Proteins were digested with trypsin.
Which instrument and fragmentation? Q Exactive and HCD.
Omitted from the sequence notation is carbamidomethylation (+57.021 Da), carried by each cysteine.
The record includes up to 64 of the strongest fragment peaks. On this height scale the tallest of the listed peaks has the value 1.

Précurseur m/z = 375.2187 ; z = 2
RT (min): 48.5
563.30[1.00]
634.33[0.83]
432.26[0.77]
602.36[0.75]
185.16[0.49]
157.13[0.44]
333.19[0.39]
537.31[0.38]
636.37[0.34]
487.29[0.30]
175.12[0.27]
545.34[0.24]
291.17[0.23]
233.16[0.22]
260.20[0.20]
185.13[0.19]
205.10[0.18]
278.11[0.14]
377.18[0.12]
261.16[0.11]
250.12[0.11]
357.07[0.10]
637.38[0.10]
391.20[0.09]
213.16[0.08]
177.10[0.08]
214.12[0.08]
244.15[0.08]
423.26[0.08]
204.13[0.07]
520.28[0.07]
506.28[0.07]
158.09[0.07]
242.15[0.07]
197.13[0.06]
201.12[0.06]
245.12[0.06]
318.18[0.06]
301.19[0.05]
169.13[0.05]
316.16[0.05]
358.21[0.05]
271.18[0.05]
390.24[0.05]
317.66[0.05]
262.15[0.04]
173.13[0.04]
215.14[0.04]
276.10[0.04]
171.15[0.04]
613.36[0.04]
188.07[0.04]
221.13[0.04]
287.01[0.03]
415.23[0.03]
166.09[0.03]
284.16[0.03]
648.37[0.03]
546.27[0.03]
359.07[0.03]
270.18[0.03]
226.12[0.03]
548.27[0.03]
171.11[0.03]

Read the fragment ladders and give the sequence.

Converting the precursor at m/z 375.2187 (2+) to neutral mass gives 748.423 Da.

y series, C-terminal residue first, counted from water plus a proton (19.018):
y1 175.12: +156.10 = R
y2 262.15: +87.03 = S
y3 333.19: +71.04 = A
y4 432.26: +99.07 = V
y5 545.34: +113.08 = L/I
y6 602.36: +57.02 = G
From the final y ion to the whole peptide (MH+): 147.07 = F

b series | from N-terminus | start H+ (1.007):
b2 205.10: +204.09 = tentatively F + G, order unknown
b3 318.18: +113.08 = L/I

Peptide matched to the spectrum: FGIVASR, computed mass 748.423 Da. The mass differences alone cannot distinguish L from I.

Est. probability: 0.99
Fragment assignments: 432.26 (y_4), 602.36 (y_6), 333.19 (y_3), 175.12 (y_1), 545.34 (y_5), 205.10 (b_2), 177.10 (a_2), 158.09 (y_1-NH3), 245.12 (y_2-NH3), 318.18 (b_3), 316.16 (y_3-NH3), 262.15 (y_2), 415.23 (y_4-NH3), 270.18 (internal-GIV)